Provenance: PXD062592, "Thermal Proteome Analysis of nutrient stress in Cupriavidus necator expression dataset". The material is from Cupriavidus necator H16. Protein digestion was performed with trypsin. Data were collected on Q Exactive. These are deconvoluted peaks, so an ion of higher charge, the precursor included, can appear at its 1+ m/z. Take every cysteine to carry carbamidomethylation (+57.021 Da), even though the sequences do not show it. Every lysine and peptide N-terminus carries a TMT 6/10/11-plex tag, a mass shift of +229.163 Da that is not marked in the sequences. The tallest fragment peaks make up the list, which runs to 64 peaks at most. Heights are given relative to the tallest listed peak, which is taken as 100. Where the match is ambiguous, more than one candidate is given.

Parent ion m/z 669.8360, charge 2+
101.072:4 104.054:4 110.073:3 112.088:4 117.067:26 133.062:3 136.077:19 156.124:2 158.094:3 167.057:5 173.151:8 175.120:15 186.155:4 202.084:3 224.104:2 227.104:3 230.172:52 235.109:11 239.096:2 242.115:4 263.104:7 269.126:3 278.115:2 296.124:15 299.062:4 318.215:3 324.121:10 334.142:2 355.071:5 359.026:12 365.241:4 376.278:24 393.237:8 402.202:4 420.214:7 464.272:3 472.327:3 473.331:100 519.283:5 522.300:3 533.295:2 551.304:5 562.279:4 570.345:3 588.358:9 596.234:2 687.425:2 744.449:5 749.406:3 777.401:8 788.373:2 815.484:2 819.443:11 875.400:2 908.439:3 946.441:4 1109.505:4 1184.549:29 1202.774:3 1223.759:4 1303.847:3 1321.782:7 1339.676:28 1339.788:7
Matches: {"YASPEMQQR": "99%"}
Mods: only the fixed ones; Molecular formula: C54[13C]4H92N15[15N]O18S; Calculated monoisotopic mass: 1337.6601 Da; Error: -2.0 ppm; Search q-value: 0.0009; From protein: Acyl-CoA dehydrogenase (H16_B0676, Q0K3F1); Taxon: Cupriavidus necator; Neutral mass: 1337.657 Da; Stretches of unproven order: P4-E5
Fragment ions:
101.07  imm Q
104.05  imm M
112.09  imm R-17
136.08  imm Y
158.09  y1-17
175.12  y1
230.17  tag ion
365.24  a1
393.24  b1
464.27  b2
533.30  b3-18
551.30  b3
562.28  y4
749.41  a5
777.40  b5
788.37  y6
875.40  y7
908.44  b6
946.44  y8